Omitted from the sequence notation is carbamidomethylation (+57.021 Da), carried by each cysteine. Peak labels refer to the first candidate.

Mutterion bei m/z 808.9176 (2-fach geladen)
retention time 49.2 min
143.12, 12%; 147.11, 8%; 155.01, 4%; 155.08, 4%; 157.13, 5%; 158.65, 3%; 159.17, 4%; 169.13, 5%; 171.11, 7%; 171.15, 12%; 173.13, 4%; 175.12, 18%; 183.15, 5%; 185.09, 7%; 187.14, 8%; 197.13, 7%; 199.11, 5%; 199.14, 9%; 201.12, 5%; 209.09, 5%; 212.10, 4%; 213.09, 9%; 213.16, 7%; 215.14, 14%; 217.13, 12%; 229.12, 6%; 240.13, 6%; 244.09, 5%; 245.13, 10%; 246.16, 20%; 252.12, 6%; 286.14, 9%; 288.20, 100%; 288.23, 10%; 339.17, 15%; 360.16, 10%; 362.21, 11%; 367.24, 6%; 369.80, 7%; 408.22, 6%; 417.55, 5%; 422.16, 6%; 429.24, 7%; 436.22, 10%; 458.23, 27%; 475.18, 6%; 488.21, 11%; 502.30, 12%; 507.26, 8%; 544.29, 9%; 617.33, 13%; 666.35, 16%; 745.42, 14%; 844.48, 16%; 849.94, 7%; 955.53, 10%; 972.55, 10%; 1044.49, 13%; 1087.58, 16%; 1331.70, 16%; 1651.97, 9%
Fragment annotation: a2 = 143.12, b2 = 171.11, y1 = 175.12, int DP-CO = 185.09, int DI-CO = 201.12, int DP = 213.09, int PF-CO = 217.13, int DI = 229.12, int DQ = 244.09, int PF = 245.13, b3 = 286.14, y2 = 288.20, int DPF = 360.16, int PFDQ = 488.21, y4 = 502.30, y9 2+ = 544.29, y5 = 617.33, y11 2+ = 666.35, y6 = 745.42, y7 = 844.48, y8-NH3 = 955.53, y8 = 972.55, y9 = 1087.58, y11 = 1331.70
Suggested sequence: AVDPFDQVKDVDIR
How sure: confident, 99%
Modified residues: none | Theoretical neutral mass: 1615.8206 Da | Mass error: +0.0 ppm | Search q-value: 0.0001 | Protein match: Vacuolar protein sorting-associated protein 1 (MMYC01_209083, A0A175VUR8) | Location: 402-415 | Species: Madurella mycetomatis | Precursor neutral mass: 1615.821 Da

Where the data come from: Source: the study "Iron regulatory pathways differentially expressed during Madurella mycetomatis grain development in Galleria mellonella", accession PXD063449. Source species: Madurella mycetomatis. Sample details: strain: MM55; material: mycelia; treatment: iron limitation; time: 7 days; medium: iron-deplete yeast nitrogen base with glucose and glutamine, pH 6.5; extract: SDS lysate, FASP tryptic digest. Digestion protease: trypsin. Fragmentation: HCD; instrument: Q Exactive.